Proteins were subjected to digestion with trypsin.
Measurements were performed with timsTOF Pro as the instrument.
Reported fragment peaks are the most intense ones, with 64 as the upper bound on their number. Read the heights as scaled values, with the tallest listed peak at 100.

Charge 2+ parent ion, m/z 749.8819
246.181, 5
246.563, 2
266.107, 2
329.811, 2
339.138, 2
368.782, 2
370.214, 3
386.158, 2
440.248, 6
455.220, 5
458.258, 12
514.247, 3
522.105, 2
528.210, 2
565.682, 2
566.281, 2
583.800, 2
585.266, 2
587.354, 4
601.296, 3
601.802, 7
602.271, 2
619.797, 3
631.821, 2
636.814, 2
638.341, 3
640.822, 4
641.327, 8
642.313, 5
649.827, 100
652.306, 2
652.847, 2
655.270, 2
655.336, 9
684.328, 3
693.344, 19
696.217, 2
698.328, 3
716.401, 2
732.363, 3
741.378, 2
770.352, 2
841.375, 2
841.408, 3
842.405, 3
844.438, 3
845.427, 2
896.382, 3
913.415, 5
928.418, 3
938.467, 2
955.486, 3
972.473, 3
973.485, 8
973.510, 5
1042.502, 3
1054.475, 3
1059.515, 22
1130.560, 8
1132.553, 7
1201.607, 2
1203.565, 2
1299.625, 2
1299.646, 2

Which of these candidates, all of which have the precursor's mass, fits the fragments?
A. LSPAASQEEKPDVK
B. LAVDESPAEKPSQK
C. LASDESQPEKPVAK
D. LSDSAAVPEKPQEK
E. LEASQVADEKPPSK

Answer: A (LSPAASQEEKPDVK). Matched b and y ions stand at 12 for A, 3 for B, 2 for C, 3 for D and 1 for E.

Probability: 99%
What each peak is:
649.827	y12++
1059.515	y9
693.344	y13++
458.258	y4
655.336	b7
641.327	y12-NH3++
1130.560	y10
440.248	b5
246.181	y2
913.415	b9
455.220	int. PAASQ
640.822	y12-H2O++
972.473	y8
684.328	y13-H2O++
955.486	y8-NH3
844.438	y7
1042.502	y9-NH3
601.296	y11++
896.382	b9-NH3
741.378	precursor-NH3++
1201.607	y11